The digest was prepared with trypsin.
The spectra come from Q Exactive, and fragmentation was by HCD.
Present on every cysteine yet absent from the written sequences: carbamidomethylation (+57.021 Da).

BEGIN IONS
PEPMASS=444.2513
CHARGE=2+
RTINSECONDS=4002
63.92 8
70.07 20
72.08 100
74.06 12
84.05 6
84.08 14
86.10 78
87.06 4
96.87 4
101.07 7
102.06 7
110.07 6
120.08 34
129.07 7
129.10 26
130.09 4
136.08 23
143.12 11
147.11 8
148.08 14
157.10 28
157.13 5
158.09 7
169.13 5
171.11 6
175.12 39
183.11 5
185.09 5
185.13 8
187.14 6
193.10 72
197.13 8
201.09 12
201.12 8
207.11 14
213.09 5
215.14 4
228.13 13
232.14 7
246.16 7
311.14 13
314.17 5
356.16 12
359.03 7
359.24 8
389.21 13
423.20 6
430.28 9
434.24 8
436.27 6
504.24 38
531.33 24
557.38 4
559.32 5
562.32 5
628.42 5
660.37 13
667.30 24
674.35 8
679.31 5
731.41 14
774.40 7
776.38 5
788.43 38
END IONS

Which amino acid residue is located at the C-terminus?
R = arginine.

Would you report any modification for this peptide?
No, nothing to report.

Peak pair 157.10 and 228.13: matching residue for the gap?
Difference 71.03, in line with alanine (A) (residue mass 71.04).

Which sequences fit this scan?
VGAETALAR
Confidence: 0.99

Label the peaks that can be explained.
* 175.12 = y1
* 246.16 = y2
* 359.24 = y3
* 430.28 = y4
* 531.33 = y5
* 660.37 = y6
* 731.41 = y7
* 788.43 = y8
* 157.10 = b2
* 228.13 = b3
* 158.09 = y1-NH3
* 129.10 = a2
* 101.07 = internal GA-CO
* 129.07 = internal GA
* 157.13 = internal AL-CO
* 185.13 = internal AL
* 201.09 = internal AE
* 72.08 = V immonium
* 74.06 = T immonium
* 84.05 = E-H2O immonium
* 86.10 = L/I immonium
* 102.06 = E immonium

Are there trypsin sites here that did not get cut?
No missed sites.